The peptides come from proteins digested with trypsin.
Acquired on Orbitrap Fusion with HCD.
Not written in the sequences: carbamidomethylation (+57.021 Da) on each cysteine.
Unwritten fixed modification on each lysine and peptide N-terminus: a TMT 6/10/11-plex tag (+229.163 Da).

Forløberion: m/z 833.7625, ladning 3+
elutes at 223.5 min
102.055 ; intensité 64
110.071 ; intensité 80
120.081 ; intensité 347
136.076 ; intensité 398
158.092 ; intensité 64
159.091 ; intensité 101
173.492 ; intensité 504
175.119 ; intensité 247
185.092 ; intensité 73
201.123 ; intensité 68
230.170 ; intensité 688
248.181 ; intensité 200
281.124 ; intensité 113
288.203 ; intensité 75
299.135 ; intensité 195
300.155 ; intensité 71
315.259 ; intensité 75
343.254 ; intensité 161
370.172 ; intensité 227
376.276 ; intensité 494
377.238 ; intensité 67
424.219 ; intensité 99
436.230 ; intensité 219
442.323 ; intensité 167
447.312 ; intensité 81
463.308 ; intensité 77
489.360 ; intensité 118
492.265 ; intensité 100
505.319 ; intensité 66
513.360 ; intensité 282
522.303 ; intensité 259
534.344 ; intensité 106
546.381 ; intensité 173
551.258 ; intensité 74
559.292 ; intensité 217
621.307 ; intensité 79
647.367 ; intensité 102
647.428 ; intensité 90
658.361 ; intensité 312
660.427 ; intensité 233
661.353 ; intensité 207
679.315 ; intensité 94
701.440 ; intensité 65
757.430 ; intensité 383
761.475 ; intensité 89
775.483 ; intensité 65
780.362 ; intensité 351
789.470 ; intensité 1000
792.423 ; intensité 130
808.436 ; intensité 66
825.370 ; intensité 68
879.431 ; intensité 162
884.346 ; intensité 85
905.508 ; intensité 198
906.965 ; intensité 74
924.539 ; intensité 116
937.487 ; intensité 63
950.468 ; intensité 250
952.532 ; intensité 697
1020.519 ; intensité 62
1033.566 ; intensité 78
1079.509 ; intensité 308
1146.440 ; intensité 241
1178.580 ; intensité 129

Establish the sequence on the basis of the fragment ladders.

The neutral mass of the precursor (m/z 833.7625, 3+) is 2498.266 Da.

Reading from the C-terminal end, the y series starts at water plus a proton (19.018):
y1 175.119: +156.101 = R
y3 436.230: +261.111 = possibly F + N (order not shown)
y4 551.258: +115.028 = D
y5 679.315: +128.057 = Q
y6 780.362: +101.047 = T
y7 879.431: +99.069 = V
y8 950.468: +71.037 = A
y9 1079.509: +129.041 = E
y10 1178.580: +99.071 = V
Delta mass, final y ion to intact peptide (MH+): 1320.69 = an unread stretch

b-ion series, N-terminus onward, starting at 1.007 (a proton):
b1 343.254: +342.247 = L/I with the terminal +229.16
b2 442.323: +99.069 = V
b3 513.360: +71.037 = A
b4 660.427: +147.067 = F
b5 789.470: +129.043 = E
b6 952.532: +163.062 = Y

Given the precursor mass, the b ion at 952.532 and the y ion at 1178.580 break bonds that are 369.17 apart: an unread stretch

These steps get as far as LVAFEY[369.17 Da]VEAVTQD[261.111 Da]R, leaving the gaps open. L = Leu or Ile.

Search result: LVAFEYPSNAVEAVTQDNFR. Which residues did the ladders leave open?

369.17: PSNA, 369.165 by calculation
261.111: NF, 261.111 by calculation
Peptide mass: 2498.264 Da (calculated).

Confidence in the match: 99%
Fragment annotation: Imm-E 102.055, Imm-F 120.081, Imm-Y 136.076, y1-NH3+ 158.092, y1+ 175.119, internal PS 185.092, internal VT 201.123, intact tag 230.170, internal PSN-H2O 281.124, internal PSN 299.135, internal AVE 300.155, a1+ 315.259, b1+ 343.254, internal PSNA 370.172, y3+ 436.230, b2+ 442.323, b3+ 513.360, y4+ 551.258, b4+ 660.427, y5+ 679.315, a5+ 761.475, y6+ 780.362, b5+ 789.470, y7+ 879.431, a6+ 924.539, y8+ 950.468, b6+ 952.532, y9+ 1079.509, y10+ 1178.580